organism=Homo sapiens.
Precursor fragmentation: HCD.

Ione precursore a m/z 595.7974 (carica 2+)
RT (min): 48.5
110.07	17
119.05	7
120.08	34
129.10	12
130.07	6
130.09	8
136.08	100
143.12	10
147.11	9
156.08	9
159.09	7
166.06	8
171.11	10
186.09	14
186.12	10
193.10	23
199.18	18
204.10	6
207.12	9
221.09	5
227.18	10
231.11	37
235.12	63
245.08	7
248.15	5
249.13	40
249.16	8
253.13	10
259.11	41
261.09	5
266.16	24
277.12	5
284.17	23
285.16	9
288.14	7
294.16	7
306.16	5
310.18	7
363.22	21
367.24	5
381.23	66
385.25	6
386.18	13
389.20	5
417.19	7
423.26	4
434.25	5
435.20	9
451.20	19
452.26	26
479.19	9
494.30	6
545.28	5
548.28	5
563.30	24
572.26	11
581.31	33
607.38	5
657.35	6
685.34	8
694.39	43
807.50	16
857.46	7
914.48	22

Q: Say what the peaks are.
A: 147.11 y1 +K, 284.17 y2 +H, 381.23 y3 +P, 452.26 y4 +A, 581.31 y5 +E, 694.39 y6 +I, 857.46 y7 +Y, 914.48 y8 +G, 277.12 b2 +EF, 129.10 y1-H2O, 130.09 y1-NH3, 266.16 y2-H2O, 363.22 y3-H2O, 434.25 y4-H2O, 563.30 y5-H2O, 259.11 b2-H2O, 479.19 b4-H2O, 249.13 a2, 193.10 internal-GY-CO, 207.12 internal-PH-CO, 221.09 internal-GY, 235.12 internal-PH, 306.16 internal-APH, 435.20 internal-EAPH, 110.07 H immonium, 120.08 F immonium, 136.08 Y immonium

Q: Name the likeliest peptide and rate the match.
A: EFGYIEAPHK
How sure: very high

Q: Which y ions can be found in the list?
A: y1, y2, y3, y4, y5, y6, y7 and y8.